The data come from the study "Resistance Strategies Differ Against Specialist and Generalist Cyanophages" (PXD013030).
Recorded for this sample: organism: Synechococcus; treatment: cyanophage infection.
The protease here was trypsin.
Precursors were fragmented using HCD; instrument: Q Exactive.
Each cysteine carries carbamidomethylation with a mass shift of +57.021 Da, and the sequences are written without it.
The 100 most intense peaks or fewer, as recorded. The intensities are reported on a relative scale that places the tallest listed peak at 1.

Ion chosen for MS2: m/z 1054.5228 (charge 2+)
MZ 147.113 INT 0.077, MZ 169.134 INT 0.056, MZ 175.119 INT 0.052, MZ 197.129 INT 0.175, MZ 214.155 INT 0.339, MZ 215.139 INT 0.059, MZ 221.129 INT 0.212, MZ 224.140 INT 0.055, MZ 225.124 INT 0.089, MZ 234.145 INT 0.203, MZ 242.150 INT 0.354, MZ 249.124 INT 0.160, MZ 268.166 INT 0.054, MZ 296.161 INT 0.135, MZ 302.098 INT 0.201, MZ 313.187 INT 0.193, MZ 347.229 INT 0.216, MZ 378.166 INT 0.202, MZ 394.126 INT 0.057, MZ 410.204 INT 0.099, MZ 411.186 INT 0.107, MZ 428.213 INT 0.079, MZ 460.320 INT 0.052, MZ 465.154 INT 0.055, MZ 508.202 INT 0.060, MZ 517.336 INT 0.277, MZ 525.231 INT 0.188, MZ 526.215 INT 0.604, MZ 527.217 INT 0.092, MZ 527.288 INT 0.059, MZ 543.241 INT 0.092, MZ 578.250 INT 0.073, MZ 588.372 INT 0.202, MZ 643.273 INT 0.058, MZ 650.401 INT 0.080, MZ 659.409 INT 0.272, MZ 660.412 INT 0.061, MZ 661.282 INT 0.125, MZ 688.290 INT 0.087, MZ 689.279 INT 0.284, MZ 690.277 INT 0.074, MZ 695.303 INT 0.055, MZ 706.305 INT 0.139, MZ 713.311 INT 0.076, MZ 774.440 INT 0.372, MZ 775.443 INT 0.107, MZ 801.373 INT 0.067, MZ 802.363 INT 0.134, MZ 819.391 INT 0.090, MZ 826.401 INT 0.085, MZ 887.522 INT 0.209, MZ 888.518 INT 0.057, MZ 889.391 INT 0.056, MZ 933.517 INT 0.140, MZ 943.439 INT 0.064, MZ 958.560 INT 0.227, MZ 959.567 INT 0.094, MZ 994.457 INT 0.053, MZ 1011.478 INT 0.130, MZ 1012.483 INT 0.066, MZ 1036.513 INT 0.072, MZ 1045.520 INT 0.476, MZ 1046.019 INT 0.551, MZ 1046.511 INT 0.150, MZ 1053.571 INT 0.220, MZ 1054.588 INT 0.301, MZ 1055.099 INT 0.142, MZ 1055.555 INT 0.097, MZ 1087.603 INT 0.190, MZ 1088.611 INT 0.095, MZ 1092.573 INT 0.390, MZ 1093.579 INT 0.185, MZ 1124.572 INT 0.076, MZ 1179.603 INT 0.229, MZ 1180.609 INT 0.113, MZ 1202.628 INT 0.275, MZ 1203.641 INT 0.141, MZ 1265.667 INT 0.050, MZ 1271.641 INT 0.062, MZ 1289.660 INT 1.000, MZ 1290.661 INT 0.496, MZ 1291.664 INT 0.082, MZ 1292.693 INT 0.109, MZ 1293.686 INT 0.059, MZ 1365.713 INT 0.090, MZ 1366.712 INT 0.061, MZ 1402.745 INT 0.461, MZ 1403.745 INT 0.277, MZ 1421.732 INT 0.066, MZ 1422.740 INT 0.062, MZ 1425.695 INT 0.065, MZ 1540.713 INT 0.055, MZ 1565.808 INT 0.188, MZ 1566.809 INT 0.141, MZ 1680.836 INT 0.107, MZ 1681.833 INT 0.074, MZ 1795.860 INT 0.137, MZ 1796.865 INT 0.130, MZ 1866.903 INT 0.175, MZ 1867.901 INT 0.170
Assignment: QLADDYLSDEAIDAAGLLSK, 99%
Mods: none; Calculated monoisotopic mass: 2107.0321 Da; Cleavages seen: 17 of 19; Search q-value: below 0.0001; Order taken from the database: Q1-L2, G16-L17
Fragment matches: [(147.11, "y1"), (214.16, "a2"), (224.14, "b2-18"), (225.12, "b2-17"), (234.15, "y2"), (242.15, "b2"), (296.16, "b3-17"), (302.10, "int(ADD)"), (313.19, "b3"), (347.23, "y3"), (394.13, "int(DDY)"), (410.20, "b4-18"), (411.19, "b4-17"), (428.21, "b4"), (517.34, "y5"), (525.23, "b5-18"), (526.22, "b5-17"), (527.22, "b5-17+i"), (543.24, "b5"), (588.37, "y6"), (659.41, "y7"), (660.41, "y7+i"), (688.29, "b6-18"), (689.28, "b6-17"), (690.28, "b6-17+i"), (706.31, "b6"), (774.44, "y8"), (775.44, "y8+i"), (801.37, "b7-18"), (802.36, "b7-17"), (819.39, "b7"), (887.52, "y9"), (888.52, "y9+i"), (889.39, "b8-17"), (958.56, "y10"), (959.57, "y10+i"), (1045.52, "p-18^2"), (1046.02, "p-18^2+i"), (1087.60, "y11"), (1088.61, "y11+i"), (1202.63, "y12"), (1203.64, "y12+i"), (1271.64, "y13-18"), (1289.66, "y13"), (1290.66, "y13+i"), (1291.66, "y13+2i"), (1402.75, "y14"), (1403.75, "y14+i"), (1565.81, "y15"), (1566.81, "y15+i"), (1680.84, "y16"), (1681.83, "y16+i"), (1795.86, "y17"), (1796.87, "y17+i"), (1866.90, "y18"), (1867.90, "y18+i")]